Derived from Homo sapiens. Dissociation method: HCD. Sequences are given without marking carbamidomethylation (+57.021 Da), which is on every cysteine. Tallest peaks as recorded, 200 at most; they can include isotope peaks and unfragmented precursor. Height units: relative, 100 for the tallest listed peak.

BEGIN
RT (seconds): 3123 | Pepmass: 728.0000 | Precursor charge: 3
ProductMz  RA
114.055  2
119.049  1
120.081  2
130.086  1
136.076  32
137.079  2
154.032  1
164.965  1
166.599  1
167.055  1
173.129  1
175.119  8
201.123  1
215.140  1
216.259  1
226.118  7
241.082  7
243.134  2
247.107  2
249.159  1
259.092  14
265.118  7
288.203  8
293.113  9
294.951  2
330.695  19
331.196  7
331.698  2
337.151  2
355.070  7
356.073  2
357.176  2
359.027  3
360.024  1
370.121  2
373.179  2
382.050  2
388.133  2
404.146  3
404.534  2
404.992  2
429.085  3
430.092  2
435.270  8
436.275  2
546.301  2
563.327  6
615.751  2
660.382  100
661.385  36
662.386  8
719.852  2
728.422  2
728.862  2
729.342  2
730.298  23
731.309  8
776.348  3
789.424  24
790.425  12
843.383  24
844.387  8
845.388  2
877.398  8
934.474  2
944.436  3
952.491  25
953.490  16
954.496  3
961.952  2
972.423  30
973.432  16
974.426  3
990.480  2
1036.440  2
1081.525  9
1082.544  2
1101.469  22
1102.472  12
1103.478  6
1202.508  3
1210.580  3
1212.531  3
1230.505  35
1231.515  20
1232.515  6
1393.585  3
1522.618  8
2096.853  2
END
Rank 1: (carb)-AESRQDLEEEYEPQFLR
P(correct): 0.90
Modifications: carbamylation on the N-terminus
Formula: C93H140N26O35
Monoisotopic mass: 2180.9974 Da
Precursor mass error: -8.8 ppm
Matched intensity: 87%
Bonds covered: 11 of 16
Source protein: Syncoilin (SYNC, Q9H7C4)
Location: 333-349
Organism: Homo sapiens
Order taken from the database: A1-D6
What each peak is: y1 at 175.119 | y2 at 288.203 | y3 at 435.270 | y4 at 563.327 | y5 at 660.382 | y5++ at 330.695 | y6 at 789.424 | y7 at 952.491 | y8 at 1081.525 | y9 at 1210.580 | b6 at 730.298 | b7 at 843.383 | b8 at 972.423 | b9 at 1101.469 | b10 at 1230.505 | b11 at 1393.585 | b12 at 1522.618 | y4-NH3 at 546.301 | y7-H2O at 934.474 | a8 at 944.436 | int. LE-CO at 215.140 | int. PQ at 226.118 | int. EE-H2O at 241.082 | int. LE at 243.134 | int. EE at 259.092 | int. EY-CO at 265.118 | int. EY at 293.113 | int. QDL at 357.176 | int. EEE-H2O at 370.121 | int. ESR at 373.179 | int. EEE at 388.133 | F immonium at 120.081 | Y immonium at 136.076 | Y immonium 13C at 137.079 | y5++ 13C at 331.196 | y5++ 13C2 at 331.698 | y3 13C at 436.275 | y5 13C at 661.385 | y5 13C2 at 662.386 | y6 13C at 790.425 | b7 13C at 844.387 | b7 13C2 at 845.388 | y7 13C at 953.490 | y7 13C2 at 954.496 | b8 13C at 973.432 | b9 13C at 1102.472 | b9 13C2 at 1103.478 | b10 13C at 1231.515 | b10 13C2 at 1232.515